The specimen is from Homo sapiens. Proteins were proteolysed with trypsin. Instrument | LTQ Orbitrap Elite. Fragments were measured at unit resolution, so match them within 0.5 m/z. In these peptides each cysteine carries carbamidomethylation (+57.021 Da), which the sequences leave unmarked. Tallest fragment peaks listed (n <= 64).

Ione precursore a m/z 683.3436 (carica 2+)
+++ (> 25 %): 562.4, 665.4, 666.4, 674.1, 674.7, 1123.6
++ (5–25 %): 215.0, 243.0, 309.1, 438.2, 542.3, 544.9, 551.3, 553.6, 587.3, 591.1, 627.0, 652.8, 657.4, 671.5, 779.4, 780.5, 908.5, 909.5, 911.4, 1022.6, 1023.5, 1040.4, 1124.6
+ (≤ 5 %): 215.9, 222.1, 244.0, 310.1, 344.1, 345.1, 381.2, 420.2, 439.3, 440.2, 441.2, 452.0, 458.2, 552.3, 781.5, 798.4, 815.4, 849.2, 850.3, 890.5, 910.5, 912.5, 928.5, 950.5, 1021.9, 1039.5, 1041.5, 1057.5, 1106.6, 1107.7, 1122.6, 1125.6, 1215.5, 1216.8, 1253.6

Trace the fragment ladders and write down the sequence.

The precursor ion (m/z 683.3436, charge 2+) has a neutral mass of 1364.673 Da.

In the y series, reading runs from the C-terminus and begins at water plus a proton (19.018):
y? 309.1: +290.1 = a gap (residues unknown)
y? 438.2: +129.1 = E
y? 551.3: +113.1 = L/I
y? 665.4: +114.1 = N
y? 779.4: +114.0 = N
y? 908.5: +129.1 = E
y? 1022.6: +114.1 = N
y? 1123.6: +101.0 = T
Remainder from the last y ion to MH+: 242.1 = a gap (could be E + L/I, or K/Q + N, in either order)

b-ion series, N-terminus onward, starting at 1.007 (a proton):
b2 243.0: +242.0 = a gap (could be E + L/I, or K/Q + N, in either order)
b3 344.1: +101.1 = T
b4 458.2: +114.1 = N
b5 587.3: +129.1 = E
b7 815.4: +228.1 = a gap (could be D + L/I, or E + V, or M + P, or N + N, in either order)
b8 928.5: +113.1 = L/I
b9 1057.5: +129.0 = E
b11 1215.5: +158.0 = a gap (could be A + S, or G + T, in either order)
Remaining mass between the last b ion and MH+ - H2O: 132.2 = a gap (residues unknown)

Reading, N- to C-terminus: <gap 242.0>TNENNLE<gap 158.0><gap 132.2> (unresolved stretches are given as masses). Any L could be I.

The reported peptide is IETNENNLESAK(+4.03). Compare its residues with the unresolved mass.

IE weighs 242.127, for the gap of 242.0.
SA weighs 158.069, for the gap of 158.0.
K(+4.03) weighs 132.120, for the gap of 132.2.
Calculated mass 1364.672 Da; observed 1364.673 Da.

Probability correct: 99%
Ions assigned:
243.0	b2
309.1	y3
344.1	b3
420.2	y4-H2O
438.2	y4
439.3	y4 iso1
458.2	b4
551.3	y5
562.4	y10 2+
587.3	b5
627.0	y11 2+
665.4	y6
674.7	precursor-H2O 2+
779.4	y7
780.5	y7 iso1
798.4	b7-NH3
815.4	b7
890.5	y8-H2O
908.5	y8
909.5	y8 iso1
911.4	b8-NH3
912.5	b8-NH3 iso1
928.5	b8
1022.6	y9
1023.5	y9 iso1
1039.5	b9-H2O
1040.4	b9-NH3
1041.5	b9-NH3 iso1
1057.5	b9
1106.6	y10-NH3
1107.7	y10-NH3 iso1
1123.6	y10
1124.6	y10 iso1
1215.5	b11